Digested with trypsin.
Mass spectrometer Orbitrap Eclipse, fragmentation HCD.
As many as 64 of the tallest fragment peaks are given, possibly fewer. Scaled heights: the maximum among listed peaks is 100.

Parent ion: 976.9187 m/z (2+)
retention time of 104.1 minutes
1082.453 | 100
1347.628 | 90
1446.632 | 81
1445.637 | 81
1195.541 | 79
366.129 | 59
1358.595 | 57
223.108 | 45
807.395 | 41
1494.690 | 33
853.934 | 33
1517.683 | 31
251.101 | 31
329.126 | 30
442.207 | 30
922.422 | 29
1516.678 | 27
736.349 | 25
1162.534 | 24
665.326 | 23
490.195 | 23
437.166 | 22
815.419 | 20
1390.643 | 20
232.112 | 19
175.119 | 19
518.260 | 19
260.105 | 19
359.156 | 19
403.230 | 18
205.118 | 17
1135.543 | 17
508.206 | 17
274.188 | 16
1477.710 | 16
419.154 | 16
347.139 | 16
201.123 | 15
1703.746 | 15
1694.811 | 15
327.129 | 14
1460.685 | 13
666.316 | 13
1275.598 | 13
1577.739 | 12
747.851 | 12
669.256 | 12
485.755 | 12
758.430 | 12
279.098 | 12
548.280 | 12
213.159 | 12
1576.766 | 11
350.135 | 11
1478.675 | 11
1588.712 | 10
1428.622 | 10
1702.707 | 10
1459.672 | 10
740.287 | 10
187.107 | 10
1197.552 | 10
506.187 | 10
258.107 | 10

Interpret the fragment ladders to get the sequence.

The precursor sits at m/z 976.9187 with charge 2+, so the neutral mass is 1951.823 Da.

y series | from C-terminus | start H2O + H+ (19.018):
y1 175.119: +156.101 = R
y2 274.188: +99.069 = V
y3 403.230: +129.042 = E
y4 518.260: +115.030 = D
y5 665.326: +147.066 = F
y6 736.349: +71.023 = A
y7 807.395: +71.046 = A
y8 922.422: +115.027 = D
y9 1082.453: +160.031 = C(+57.02)
y10 1195.541: +113.088 = L/I
y11 1358.595: +163.054 = Y
y12 1445.637: +87.042 = S
y13 1516.678: +71.041 = A
Last y ion to whole peptide (MH+): 436.15 = a gap, not read here

In the b series, reading runs from the N-terminus and begins at a proton (1.007):
b2 251.101: +250.094 = a gap that could be S + Y
b3 366.129: +115.028 = D
b4 437.166: +71.037 = A
b5 508.206: +71.040 = A

Sequence with mass gaps: {250.094}DAASYLC(cam)DAAFDEVR. L = Leu or Ile.

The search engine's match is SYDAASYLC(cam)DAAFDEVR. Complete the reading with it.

Gap 250.094 -> SY (250.095)
Calculated mass 1951.826 Da; observed 1951.823 Da.

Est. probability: 99%
Identified fragments: 1082.453 [y9+] | 1446.632 [y12+ 13C] | 1445.637 [y12+] | 1195.541 [y10+] | 366.129 [b3+] | 1358.595 [y11+] | 223.108 [a2+] | 807.395 [y7+] | 1517.683 [y13+ 13C] | 251.101 [b2+] | 922.422 [y8+] | 1516.678 [y13+] | 736.349 [y6+] | 665.326 [y5+] | 490.195 [b5-H2O+] | 437.166 [b4+] | 175.119 [y1+] | 518.260 [y4+] | 403.230 [y3+] | 508.206 [b5+] | 274.188 [y2+] | 419.154 [b4-H2O+] | 279.098 [int. YD] | 350.135 [int. YDA] | 1428.622 [y12-NH3+] | 1702.707 [y15+] | 740.287 [b7-H2O+] | 258.107 [int. DAA]